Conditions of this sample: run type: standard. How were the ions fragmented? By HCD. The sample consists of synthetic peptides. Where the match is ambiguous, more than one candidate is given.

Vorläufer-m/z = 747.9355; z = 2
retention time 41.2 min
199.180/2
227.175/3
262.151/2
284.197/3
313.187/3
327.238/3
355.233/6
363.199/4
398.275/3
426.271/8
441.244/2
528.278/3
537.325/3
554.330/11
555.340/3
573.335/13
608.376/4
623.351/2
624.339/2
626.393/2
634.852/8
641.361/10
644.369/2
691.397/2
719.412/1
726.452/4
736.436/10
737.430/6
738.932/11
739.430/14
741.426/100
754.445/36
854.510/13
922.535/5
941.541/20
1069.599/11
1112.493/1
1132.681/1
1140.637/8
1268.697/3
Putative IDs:
  LLGAAQSLPAPLTSR - 99%
Calculated monoisotopic mass: 1493.8566 Da; Share of listed intensity explained: 93%; Order taken from the database: P11-L12, S14-R15
Assignments: 262.151 y2, 363.199 y3, 573.335 y5, 644.369 y6, 741.426 y7, 854.510 y8, 941.541 y9, 1069.599 y10, 1140.637 y11, 1268.697 y13, 634.852 y13 2+, 691.397 y14 2+, 227.175 b2, 284.197 b3, 355.233 b4, 426.271 b5, 554.330 b6, 641.361 b7, 754.445 b8, 922.535 b10, 1132.681 b12, 623.351 b7-H2O, 624.339 b7-NH3, 736.436 b8-H2O, 199.180 a2, 327.238 a4, 398.275 a5, 726.452 a8, 738.932 p-H2O 2+, 313.187 int. LGAA, 739.430 p-H2O 2+ M+1